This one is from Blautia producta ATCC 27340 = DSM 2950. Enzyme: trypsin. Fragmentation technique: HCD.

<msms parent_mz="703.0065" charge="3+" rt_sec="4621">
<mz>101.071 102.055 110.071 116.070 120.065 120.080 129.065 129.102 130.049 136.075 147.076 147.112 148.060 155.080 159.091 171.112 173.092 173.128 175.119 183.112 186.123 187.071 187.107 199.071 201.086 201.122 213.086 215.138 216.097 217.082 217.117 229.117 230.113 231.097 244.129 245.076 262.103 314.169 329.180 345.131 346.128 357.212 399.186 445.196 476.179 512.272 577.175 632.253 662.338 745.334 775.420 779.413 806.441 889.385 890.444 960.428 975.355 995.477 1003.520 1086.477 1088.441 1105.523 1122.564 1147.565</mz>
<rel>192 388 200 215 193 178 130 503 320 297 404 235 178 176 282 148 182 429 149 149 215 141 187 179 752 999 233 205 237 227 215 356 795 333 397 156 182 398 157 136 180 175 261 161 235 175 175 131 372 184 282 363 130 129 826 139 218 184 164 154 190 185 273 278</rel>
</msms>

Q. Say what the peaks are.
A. 147.112 [y(1)] | 662.338 [y(6)] | 775.420 [y(7)] | 890.444 [y(8)] | 1003.520 [y(9)] | 1147.565 [y(11)] | 217.082 [b(2)] | 173.092 [b(3) 2+] | 632.253 [b(6)] | 745.334 [b(7)] | 889.385 [b(9)] | 445.196 [b(9) 2+] | 960.428 [b(10)] | 129.102 [y(1)-H2O] | 201.122 [y(2)-NH3] | 199.071 [b(2)-H2O] | 1086.477 [b(12)-H2O] | 216.097 [int(SGA)] | 314.169 [int(EIA)] | 329.180 [int(ISGA)] | 102.055 [E immonium]

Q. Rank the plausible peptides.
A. TDKDDGISGAGSIDLSDEIAK [99%]

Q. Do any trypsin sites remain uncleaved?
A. 1; cleavage was missed after K3.

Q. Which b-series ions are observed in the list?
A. b2, b3, b6, b7, b9 and b10.